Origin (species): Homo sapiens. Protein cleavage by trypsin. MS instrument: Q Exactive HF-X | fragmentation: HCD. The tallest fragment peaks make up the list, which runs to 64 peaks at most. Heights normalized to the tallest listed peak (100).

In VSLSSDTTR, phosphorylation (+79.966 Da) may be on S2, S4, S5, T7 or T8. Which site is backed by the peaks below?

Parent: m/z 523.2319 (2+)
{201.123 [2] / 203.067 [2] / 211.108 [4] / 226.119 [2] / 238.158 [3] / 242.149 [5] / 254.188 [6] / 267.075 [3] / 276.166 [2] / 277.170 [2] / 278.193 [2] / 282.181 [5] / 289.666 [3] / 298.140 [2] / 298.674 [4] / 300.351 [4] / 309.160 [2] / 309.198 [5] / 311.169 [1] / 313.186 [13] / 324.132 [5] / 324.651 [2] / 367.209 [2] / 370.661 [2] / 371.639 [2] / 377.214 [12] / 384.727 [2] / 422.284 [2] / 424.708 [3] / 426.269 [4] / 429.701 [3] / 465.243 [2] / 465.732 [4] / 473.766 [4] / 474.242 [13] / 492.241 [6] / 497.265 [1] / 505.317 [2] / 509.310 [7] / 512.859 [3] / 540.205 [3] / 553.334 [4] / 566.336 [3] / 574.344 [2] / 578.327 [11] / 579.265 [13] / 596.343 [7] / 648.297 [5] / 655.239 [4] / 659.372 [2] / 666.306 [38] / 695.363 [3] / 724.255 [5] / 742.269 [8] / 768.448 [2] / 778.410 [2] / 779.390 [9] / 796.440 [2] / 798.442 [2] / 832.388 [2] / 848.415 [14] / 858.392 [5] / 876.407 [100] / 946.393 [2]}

S2 accounts for b2 at 267.075, y6 at 666.306 and y7 at 779.390, which S4 cannot do. Fits S2, not S5: b2 at 267.075, y6 at 666.306 and y7 at 779.390. Fits S2, not T7: y3 at 377.214, y6 at 666.306 and y7 at 779.390. The position is S2, as in VS(ph)LSSDTTR.

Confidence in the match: very strong, 99%
Matched peaks: 267.08 b2; 276.17 y2; 282.18 b3-H3PO4; 324.65 y6-H2O 2+; 377.21 y3; 424.71 y8-H3PO4 2+; 474.24 precursor-H3PO4 2+; 492.24 y4; 648.30 y6-H2O; 666.31 y6; 779.39 y7; 848.42 y8-H3PO4; 946.39 y8